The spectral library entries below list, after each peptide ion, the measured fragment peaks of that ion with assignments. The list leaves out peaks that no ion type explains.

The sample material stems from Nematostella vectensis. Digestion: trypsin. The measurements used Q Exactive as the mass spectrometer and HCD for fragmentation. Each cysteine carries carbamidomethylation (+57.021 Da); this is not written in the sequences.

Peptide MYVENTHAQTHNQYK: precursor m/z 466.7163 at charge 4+
<pre>
129.102; 69 (y1-H2O)
130.086; 13 (y1-NH3)
136.076; 100 (immonium Y)
147.113; 15 (y1)
201.124; 16 (internal-VE-CO)
229.118; 8 (internal-VE)
235.144; 57 (internal-YV-CO)
239.113; 8 (internal-TH)
263.139; 8 (internal-YV)
267.116; 63 (a2)
295.109; 6 (b2)
310.176; 11 (y2)
495.246; 8 (y8^2+)
523.917; 8 (y13^3+)
552.281; 14 (y4)
563.774; 18 (y9^2+)
614.297; 11 (y10^2+)
662.801; 11 (y11-NH3^2+)
671.315; 25 (y11^2+)
689.331; 7 (y5)
726.834; 26 (y12-H2O^2+)
735.838; 51 (y12^2+)
785.372; 19 (y13^2+)
790.383; 15 (y6)
918.440; 8 (y7)
972.455; 4 (y8-NH3)
989.477; 18 (y8)
</pre>
Confidence: 99%